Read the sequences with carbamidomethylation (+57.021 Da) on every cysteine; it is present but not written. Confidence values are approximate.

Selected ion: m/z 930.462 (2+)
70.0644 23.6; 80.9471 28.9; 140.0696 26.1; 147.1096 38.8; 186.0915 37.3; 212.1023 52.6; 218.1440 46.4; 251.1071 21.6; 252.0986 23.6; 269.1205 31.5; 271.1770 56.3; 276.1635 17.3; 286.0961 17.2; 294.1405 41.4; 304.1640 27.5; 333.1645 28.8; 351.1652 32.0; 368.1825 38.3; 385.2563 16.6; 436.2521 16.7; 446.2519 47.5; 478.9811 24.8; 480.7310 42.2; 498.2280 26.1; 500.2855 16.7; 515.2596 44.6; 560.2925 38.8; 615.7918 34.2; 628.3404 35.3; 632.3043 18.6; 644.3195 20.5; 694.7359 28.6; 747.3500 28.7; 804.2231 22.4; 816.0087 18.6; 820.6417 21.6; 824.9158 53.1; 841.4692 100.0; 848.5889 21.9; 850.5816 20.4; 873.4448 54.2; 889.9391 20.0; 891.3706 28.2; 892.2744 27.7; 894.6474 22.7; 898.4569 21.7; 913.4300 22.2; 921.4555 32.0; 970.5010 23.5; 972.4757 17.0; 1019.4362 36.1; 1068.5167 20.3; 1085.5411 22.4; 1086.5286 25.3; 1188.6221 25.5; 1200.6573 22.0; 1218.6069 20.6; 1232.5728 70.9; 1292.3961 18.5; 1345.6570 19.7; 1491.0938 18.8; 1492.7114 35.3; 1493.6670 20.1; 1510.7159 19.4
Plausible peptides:
1) NPGVFLM[Oxidation]DEPLANLDAK, 0.99
Theoretical neutral mass: 1858.9135 Da
Matched intensity: 52%
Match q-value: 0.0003
Protein match: ABC-type D-xylose/L-arabinose transporter (malK, I3R823)
Residues: 151-167
Residues whose order the peaks leave open: P10-A12, L14-D15
Assigned peaks:
70.0644  immonium P
147.1096  y1
212.1023  b2
218.1440  y2
251.1071  b3-H2O
252.0986  b3-NH3
269.1205  b3
304.1640  int(GVF)
351.1652  b4-NH3
446.2519  y4
498.2280  b5-NH3
515.2596  b5
560.2925  y5
628.3404  b6
824.9158  y15²⁺
841.4692  y8
873.4448  y16²⁺
898.4569  precursor-CH4SO²⁺
921.4555  precursor-H2O²⁺
970.5010  y9
1019.4362  b9
1068.5167  y10-NH3
1085.5411  y10
1232.5728  y11
1345.6570  y12
1492.7114  y13
1510.7159  b14-NH3

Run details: Sample from Haloferax mediterranei ATCC 33500. The study characterises the membrane proteome of the haloarchaeon Haloferax mediterranei grown anaerobically with nitrate (denitrifying conditions). Membranes were solubilised with Triton X-100 into micelles, which were enriched for denitrification enzymes by two anion-exchange chromatography steps, and the crude extract and eluates were analysed by LC-MS/MS. Experimental condition: strain: R-4 (ATCC 33500); material: membrane fraction (detergent micelles); genotype: wild type; treatment: anaerobic with 50 mM nitrate (denitrifying); time: 6 days anaerobic incubation; medium: 20% salt water with 0.5% yeast extract; extract: Triton X-100 solubilised membrane proteins; method: reversed-phase peptide LC, positive ESI QTOF, Auto MS/MS. The peptides come from proteins digested with trypsin. The spectra were recorded with CID fragmentation.